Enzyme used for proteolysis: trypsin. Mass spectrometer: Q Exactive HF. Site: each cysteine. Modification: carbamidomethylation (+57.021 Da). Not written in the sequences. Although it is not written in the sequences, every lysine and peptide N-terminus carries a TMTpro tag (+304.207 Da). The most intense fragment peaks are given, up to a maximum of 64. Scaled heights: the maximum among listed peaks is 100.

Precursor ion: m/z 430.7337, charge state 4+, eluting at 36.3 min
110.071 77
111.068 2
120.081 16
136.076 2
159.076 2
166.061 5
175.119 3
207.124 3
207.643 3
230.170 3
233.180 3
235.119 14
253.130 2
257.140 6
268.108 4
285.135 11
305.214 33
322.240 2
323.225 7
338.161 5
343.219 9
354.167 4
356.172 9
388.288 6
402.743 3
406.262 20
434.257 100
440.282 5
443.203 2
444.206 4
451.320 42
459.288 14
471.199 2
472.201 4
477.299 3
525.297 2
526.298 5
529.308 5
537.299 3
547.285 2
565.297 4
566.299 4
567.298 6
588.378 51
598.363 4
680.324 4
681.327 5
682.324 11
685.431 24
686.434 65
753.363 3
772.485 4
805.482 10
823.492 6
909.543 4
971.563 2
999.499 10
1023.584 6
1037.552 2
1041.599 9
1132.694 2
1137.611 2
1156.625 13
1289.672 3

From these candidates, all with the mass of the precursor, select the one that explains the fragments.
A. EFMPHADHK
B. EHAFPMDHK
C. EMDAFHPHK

C fits best. A count of matched b and y ions gives 3 for A, 3 for B and 7 for C.

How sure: confident, 99%
Ion assignments: 110.071 = immonium H, 120.081 = immonium F, 207.124 = HP-CO internal, 235.119 = HP internal, 257.140 = FH-CO internal, 285.135 = FH internal, 305.214 = whole tag, 343.219 = y3++, 356.172 = AFH internal, 406.262 = a1, 434.257 = b1, 451.320 = y1, 471.199 = DAFH internal, 537.299 = a2, 547.285 = b2-H2O, 565.297 = b2, 588.378 = y2, 680.324 = b3, 685.431 = y3, 1137.611 = y7-H2O